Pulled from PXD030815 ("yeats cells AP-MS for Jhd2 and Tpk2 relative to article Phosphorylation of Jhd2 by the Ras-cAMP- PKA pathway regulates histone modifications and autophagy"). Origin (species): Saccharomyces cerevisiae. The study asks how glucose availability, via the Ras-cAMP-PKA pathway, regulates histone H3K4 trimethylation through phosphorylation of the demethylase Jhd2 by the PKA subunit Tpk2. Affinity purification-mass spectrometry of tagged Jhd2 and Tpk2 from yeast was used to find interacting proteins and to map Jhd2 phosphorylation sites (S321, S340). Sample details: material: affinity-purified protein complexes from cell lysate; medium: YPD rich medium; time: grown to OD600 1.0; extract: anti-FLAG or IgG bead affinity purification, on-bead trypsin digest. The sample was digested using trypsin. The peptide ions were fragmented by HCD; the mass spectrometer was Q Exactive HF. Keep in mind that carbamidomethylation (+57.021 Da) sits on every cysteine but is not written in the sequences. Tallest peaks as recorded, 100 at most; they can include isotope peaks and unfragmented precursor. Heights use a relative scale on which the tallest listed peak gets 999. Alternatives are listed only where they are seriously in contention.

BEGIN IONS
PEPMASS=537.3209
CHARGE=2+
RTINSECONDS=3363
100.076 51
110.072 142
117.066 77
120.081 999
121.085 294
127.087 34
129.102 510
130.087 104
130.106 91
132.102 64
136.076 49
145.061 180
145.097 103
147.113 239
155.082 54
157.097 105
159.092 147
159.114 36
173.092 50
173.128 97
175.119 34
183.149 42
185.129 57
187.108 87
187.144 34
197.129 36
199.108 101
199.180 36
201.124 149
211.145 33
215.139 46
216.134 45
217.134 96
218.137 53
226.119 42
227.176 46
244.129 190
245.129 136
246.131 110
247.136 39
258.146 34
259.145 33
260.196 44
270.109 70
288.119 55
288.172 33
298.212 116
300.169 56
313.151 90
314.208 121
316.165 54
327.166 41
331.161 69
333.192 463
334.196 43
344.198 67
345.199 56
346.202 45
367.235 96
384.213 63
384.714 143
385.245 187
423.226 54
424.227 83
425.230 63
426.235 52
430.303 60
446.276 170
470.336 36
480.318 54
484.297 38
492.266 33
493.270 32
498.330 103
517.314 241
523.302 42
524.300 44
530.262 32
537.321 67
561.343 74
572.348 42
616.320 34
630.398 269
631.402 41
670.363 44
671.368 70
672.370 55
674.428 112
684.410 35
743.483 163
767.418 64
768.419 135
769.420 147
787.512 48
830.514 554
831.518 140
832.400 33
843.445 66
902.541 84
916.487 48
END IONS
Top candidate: SGVSLLALWK (0.99)
Mods: none; Calculated mass: 1072.6281 Da; Matched intensity: 43%; Cleavages seen: 8 of 9; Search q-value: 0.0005; Neutral mass: 1072.627 Da; Peptide ends: one end was not made by the enzyme; Stretches of unproven order: S1-G2
Fragment ions:
* 117.066 = a2
* 129.102 = y1-H2O
* 130.087 = y1-NH3
* 130.106 = y1-H2O isotope
* 145.061 = b2
* 147.113 = y1
* 159.092 = immonium W
* 216.134 = a3
* 226.119 = b3-H2O
* 244.129 = b3
* 298.212 = internal LLA
* 313.151 = b4-H2O
* 314.208 = internal SLL
* 316.165 = y2-NH3
* 331.161 = b4
* 333.192 = y2
* 334.196 = y2 isotope
* 385.245 = internal SLLA
* 446.276 = y3
* 517.314 = y4
* 537.321 = p²⁺
* 630.398 = y5
* 631.402 = y5 isotope
* 743.483 = y6
* 830.514 = y7
* 831.518 = y7 isotope